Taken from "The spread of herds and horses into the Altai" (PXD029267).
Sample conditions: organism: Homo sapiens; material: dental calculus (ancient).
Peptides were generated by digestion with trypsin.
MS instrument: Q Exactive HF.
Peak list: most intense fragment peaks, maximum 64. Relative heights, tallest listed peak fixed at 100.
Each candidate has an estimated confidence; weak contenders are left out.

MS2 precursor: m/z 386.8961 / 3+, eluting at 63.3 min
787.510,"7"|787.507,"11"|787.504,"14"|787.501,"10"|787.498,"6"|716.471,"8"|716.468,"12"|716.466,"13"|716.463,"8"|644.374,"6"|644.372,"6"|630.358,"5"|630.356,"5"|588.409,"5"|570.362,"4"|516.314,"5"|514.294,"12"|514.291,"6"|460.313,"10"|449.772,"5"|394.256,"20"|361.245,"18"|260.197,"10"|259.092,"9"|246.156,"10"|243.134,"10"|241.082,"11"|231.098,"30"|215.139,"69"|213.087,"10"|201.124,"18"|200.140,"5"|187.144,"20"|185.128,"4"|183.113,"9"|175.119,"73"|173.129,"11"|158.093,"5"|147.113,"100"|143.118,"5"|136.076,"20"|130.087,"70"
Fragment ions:
147.113  y1
260.197  y2
361.245  y3
460.313  y4
588.409  y5
716.466  y7
787.504  y8
394.256  y8²⁺
243.134  b2
130.087  y1-NH3
449.772  y9-H2O²⁺
514.294  y10-H2O²⁺
215.139  a2
173.129  internal VT-CO
183.113  internal VT-H2O
200.140  internal AK
201.124  internal VT
231.098  internal EE-CO
241.082  internal EE-H2O
259.092  internal EE
Putative peptide: LEEAGAKVTLK
Conf.: very high
Modifications: none | Elemental formula: C51H91N13O17 | Calculated monoisotopic mass: 1157.6656 Da | Mass error: +0.8 ppm | Share of listed intensity explained: 64% | Precursor neutral mass: 1157.666 Da | Residues whose order the peaks leave open: L1-E2, G5-A6